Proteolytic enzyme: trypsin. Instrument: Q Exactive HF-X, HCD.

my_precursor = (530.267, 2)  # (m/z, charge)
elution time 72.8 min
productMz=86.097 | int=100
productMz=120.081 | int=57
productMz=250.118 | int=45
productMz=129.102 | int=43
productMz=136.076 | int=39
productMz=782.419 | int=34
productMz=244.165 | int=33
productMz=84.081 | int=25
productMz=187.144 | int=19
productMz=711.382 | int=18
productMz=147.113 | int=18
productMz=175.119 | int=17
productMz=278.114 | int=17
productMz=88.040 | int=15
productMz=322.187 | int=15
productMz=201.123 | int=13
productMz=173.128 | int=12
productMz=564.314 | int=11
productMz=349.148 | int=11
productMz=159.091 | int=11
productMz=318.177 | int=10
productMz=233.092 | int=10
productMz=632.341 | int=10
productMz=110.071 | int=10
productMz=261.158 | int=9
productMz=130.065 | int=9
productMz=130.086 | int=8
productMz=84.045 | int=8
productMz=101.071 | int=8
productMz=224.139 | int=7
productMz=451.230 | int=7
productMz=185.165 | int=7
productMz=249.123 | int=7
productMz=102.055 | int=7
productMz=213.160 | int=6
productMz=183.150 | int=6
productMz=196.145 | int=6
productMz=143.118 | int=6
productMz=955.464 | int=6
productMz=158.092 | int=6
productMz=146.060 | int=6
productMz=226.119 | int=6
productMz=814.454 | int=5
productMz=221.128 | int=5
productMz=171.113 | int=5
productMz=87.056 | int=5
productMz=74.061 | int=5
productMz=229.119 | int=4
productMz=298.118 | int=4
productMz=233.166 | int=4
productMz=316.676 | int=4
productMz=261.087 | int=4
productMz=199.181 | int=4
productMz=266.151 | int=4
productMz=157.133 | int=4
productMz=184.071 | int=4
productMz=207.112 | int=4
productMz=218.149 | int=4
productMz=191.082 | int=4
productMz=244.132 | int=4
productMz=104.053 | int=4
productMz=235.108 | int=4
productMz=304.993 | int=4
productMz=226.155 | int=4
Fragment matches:
y1+ +R	175.119
y2+ +F	322.187
y3+ +E	451.230
y4+ +L	564.314
y5+ +F	711.382
y6+ +A	782.419
b2+ +NY	278.114
b3+ +A	349.148
y1-NH3+	158.092
b2-NH3+	261.087
a1+	87.056
a2+	250.118
YA-CO internal	207.112
FL-CO internal	233.166
YA internal	235.108
FL internal	261.158
imm(E-H2O)	84.045
imm(L/I)	86.097
imm(E)	102.055
imm(F)	120.081
imm(Y)	136.076
Proposed sequence: NYAFLEFR
Reliability: 0.99
Also possible: n/a
Mods: none; Chemical formula: C51H70N12O13; Explained intensity: 52%; Cleavages seen: 6 of 7; Order not fixed by the main ion series: N1-Y2